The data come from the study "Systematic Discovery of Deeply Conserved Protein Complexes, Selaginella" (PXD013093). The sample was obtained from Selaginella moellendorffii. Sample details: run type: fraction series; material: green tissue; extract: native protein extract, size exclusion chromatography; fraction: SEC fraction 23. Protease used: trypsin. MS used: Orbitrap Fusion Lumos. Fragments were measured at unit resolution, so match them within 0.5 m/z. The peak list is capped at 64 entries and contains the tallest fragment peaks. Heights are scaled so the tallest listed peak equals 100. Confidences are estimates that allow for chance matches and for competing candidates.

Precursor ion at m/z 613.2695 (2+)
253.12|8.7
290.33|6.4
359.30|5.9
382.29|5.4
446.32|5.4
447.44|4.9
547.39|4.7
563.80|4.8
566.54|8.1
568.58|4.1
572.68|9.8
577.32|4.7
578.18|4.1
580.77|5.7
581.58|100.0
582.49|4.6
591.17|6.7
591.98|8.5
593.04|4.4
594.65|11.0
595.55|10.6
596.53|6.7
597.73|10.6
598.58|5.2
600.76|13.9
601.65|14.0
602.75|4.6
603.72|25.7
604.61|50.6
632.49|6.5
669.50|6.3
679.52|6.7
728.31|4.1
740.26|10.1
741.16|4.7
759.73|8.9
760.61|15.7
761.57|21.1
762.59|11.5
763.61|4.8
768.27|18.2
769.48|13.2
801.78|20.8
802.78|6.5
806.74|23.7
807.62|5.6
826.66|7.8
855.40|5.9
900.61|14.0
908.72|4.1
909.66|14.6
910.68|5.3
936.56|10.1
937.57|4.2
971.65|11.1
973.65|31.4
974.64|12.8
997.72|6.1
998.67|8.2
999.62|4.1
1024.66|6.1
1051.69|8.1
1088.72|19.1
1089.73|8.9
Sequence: HDFM[Oxidation]IFEDR (0.99)
Modified residues: oxidation on M4 | Molecular formula: C54H76N14O17S | Theoretical neutral mass: 1224.5234 Da | Precursor error: +0.9 ppm | Backbone bonds with an ion: 7 of 8 | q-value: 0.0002 | Measured neutral mass: 1224.524 Da
Fragment ions:
253.12|8.7 b(2)
290.33|6.4 y(2)
359.30|5.9 none
382.29|5.4 b(3)-H2O
446.32|5.4 none
447.44|4.9 none
547.39|4.7 b(4)
563.80|4.8 none
566.54|8.1 y(4)
568.58|4.1 none
572.68|9.8 none
577.32|4.7 none
578.18|4.1 none
580.77|5.7 none
581.58|100.0 none
582.49|4.6 none
591.17|6.7 none
591.98|8.5 none
593.04|4.4 none
594.65|11.0 none
595.55|10.6 none
596.53|6.7 none
597.73|10.6 none
598.58|5.2 none
600.76|13.9 none
601.65|14.0 none
602.75|4.6 none
603.72|25.7 none
604.61|50.6 parent-H2O²⁺
632.49|6.5 a(5)
669.50|6.3 none
679.52|6.7 y(5)
728.31|4.1 none
740.26|10.1 none
741.16|4.7 none
759.73|8.9 none
760.61|15.7 none
761.57|21.1 none
762.59|11.5 none
763.61|4.8 none
768.27|18.2 none
769.48|13.2 none
801.78|20.8 none
802.78|6.5 none
806.74|23.7 none
807.62|5.6 none
826.66|7.8 y(6)
855.40|5.9 none
900.61|14.0 none
908.72|4.1 none
909.66|14.6 none
910.68|5.3 none
936.56|10.1 b(7)
937.57|4.2 b(7) M+1
971.65|11.1 none
973.65|31.4 y(7)
974.64|12.8 y(7) M+1
997.72|6.1 none
998.67|8.2 none
999.62|4.1 none
1024.66|6.1 none
1051.69|8.1 b(8)
1088.72|19.1 y(8)
1089.73|8.9 y(8) M+1